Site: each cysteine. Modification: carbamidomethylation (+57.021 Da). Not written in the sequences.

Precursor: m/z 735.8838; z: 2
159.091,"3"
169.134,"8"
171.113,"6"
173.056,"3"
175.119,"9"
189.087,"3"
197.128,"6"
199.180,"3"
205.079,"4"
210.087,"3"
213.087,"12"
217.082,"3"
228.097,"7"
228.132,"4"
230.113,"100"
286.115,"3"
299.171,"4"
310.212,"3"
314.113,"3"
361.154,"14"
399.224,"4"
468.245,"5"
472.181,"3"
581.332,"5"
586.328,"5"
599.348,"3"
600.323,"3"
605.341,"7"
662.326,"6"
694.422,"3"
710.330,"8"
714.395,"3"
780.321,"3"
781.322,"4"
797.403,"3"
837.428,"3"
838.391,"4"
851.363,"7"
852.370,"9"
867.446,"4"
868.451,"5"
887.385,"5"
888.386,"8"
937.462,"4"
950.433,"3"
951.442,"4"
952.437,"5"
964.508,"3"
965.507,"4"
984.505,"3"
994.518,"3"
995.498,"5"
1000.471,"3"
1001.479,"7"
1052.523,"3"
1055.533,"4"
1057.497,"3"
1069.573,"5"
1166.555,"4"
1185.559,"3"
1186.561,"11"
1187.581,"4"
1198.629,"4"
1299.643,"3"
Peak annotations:
- 230.113: y2
- 361.154: y3
- 1187.581: y12
- 399.224: b4
- 599.348: b6
- 213.087: y2-NH3
- 1055.533: y11-NH3
- 581.332: b6-H2O
- 694.422: b7-H2O
- 994.518: b11-NH3
- 199.180: a2
- 299.171: IAN internal
Best hit: LLGDVTIANGGVMPN
Match probability: 80%
Next best: none

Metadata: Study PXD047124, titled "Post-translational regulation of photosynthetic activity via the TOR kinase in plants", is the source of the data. Sample origin: Nicotiana benthamiana. Agroinfiltrated leaves; biotin-labelled proteins enriched on streptavidin beads, or GFP-fusions immunoprecipitated with anti-GFP nanobody beads; on-bead or S-trap trypsin digestion; C18 nanoLC, Q Exactive Plus positive mode, top-10 DDA. Experimental condition: material: leaf; treatment: AZD-8055 (TOR inhibitor); dose: 10 µM. Peptides were produced with trypsin as the protease. Fragment ions were generated by HCD.